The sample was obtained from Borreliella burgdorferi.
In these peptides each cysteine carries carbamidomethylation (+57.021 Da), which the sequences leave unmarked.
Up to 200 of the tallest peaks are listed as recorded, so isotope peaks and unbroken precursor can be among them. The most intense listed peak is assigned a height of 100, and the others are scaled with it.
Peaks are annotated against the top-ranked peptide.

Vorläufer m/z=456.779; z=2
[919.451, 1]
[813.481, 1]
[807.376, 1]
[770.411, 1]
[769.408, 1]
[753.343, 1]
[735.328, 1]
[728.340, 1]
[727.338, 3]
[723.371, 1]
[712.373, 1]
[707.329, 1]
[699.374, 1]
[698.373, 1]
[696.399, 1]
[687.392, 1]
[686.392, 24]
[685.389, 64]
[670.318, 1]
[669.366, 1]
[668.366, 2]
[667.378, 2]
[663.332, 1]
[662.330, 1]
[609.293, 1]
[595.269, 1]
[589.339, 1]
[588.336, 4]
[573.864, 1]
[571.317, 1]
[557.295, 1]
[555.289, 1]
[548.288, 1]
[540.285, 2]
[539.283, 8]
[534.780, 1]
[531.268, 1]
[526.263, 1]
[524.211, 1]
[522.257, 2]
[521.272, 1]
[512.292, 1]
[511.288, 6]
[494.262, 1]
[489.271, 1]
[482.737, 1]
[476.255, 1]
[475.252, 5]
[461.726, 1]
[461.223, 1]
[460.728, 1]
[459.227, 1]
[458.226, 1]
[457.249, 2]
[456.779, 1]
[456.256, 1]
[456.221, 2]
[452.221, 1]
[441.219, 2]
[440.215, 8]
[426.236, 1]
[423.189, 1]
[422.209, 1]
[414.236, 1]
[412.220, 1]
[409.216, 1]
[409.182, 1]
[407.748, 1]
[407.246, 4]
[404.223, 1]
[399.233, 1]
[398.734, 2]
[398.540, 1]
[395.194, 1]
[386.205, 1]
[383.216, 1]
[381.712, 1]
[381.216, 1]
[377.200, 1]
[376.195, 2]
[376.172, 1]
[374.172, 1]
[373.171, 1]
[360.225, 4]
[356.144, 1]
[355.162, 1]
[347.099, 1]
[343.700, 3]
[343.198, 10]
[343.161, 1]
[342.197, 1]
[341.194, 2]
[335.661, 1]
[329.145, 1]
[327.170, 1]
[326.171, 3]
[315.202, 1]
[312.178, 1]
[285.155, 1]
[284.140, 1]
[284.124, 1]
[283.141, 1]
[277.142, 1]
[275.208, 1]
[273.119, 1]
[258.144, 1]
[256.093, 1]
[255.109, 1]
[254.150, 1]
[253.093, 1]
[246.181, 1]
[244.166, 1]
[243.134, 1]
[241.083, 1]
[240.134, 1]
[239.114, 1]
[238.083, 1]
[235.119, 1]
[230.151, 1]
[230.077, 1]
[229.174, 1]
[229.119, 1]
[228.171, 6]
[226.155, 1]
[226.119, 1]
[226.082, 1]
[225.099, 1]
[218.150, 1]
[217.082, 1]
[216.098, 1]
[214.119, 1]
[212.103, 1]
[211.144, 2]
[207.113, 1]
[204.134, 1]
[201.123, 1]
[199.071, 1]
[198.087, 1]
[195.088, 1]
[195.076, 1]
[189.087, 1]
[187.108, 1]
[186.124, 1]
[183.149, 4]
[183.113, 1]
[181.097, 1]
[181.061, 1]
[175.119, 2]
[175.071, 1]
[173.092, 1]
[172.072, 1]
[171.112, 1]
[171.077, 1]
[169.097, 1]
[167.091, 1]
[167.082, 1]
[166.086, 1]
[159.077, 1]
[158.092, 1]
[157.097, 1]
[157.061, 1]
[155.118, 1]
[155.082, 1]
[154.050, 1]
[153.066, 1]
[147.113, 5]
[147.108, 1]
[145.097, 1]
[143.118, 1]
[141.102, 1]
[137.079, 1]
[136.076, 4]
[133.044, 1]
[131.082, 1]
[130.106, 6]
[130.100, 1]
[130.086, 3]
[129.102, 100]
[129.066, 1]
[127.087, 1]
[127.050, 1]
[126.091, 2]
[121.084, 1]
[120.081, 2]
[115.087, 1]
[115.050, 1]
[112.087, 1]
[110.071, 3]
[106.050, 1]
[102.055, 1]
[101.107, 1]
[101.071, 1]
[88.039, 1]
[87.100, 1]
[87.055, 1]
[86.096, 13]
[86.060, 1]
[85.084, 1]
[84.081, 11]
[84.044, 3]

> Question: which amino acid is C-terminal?
It is lysine (K).

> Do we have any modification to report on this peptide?
Yes, specifically deamidation on N5.

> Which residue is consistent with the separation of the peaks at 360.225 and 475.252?
A difference of 115.027 is observed; it matches asparagine (N) with deamidation, residue mass 115.027.

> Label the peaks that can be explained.
84.081 → K-NH3 immonium
85.084 → K-NH3 immonium isotope
86.096 → L/I immonium
87.055 → N immonium
87.100 → L/I immonium isotope
101.107 → K immonium
129.102 → y1-H2O
130.086 → y1-NH3
130.106 → y1-H2O isotope
147.113 → y1
186.124 → int NV-CO
201.123 → int LN(deam)-CO
211.144 → b2-NH3
214.119 → int NV
226.155 → int KP
228.171 → b2
229.119 → int LN(deam)
229.174 → b2 isotope
230.077 → int N(deam)N
246.181 → y2
326.171 → int PLN(deam)
327.170 → int PLN(deam) isotope
329.145 → int N(deam)NV
343.161 → int LN(deam)N
343.198 → y6++
343.700 → y6++ isotope
360.225 → y3
398.734 → y7-NH3++
399.233 → y7-NH3++ isotope
407.246 → y7++
407.748 → y7++ isotope
440.215 → int PLN(deam)N
441.219 → int PLN(deam)N isotope
456.779 → p++
475.252 → y4
476.255 → y4 isotope
539.283 → int PLN(deam)NV
540.285 → int PLN(deam)NV isotope
588.336 → y5
589.339 → y5 isotope
667.378 → b6
668.366 → y6-NH3
669.366 → y6-NH3 isotope
685.389 → y6
686.392 → y6 isotope
687.392 → y6 2nd isotope
813.481 → y7

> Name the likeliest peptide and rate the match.
VKPLN(deam)NVK
Estimated probability: 0.90
Could also be: VKPLNN(deam)VK [0.05]
Positional isomers that this scan does not fully resolve.